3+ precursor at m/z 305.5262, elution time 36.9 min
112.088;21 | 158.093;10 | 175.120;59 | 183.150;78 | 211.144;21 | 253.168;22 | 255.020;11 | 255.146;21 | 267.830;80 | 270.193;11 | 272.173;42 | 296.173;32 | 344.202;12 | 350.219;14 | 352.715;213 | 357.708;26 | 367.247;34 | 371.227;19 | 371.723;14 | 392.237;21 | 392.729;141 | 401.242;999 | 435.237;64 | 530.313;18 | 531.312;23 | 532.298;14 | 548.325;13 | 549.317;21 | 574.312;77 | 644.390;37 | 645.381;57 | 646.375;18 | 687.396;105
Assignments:
  175.120 y1
  272.173 y2
  435.237 y3
  296.173 y4^2+
  352.715 y5^2+
  401.242 y6^2+
  267.830 y6^3+
  211.144 b2
  158.093 y1-NH3
  255.146 y2-NH3
  574.312 y4-NH3
  687.396 y5-NH3
  344.202 y5-NH3^2+
  392.729 y6-NH3^2+
  183.150 a2
  270.193 int. LR
  367.247 int. PLR
  530.313 int. PLRY
  112.088 immonium R-NH3
Top candidate: LPLRYPR
Assignment confidence: 0.98
Modifications: none | Elemental formula: C43H71N13O9 | Precursor mass error: +7.6 ppm | Matched intensity: 87% | Cleavages seen: 6 of 6 | Order not shown by the fragments: none

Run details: Sample origin: Homo sapiens. Digestion enzyme: trypsin. Precursor fragmentation: HCD.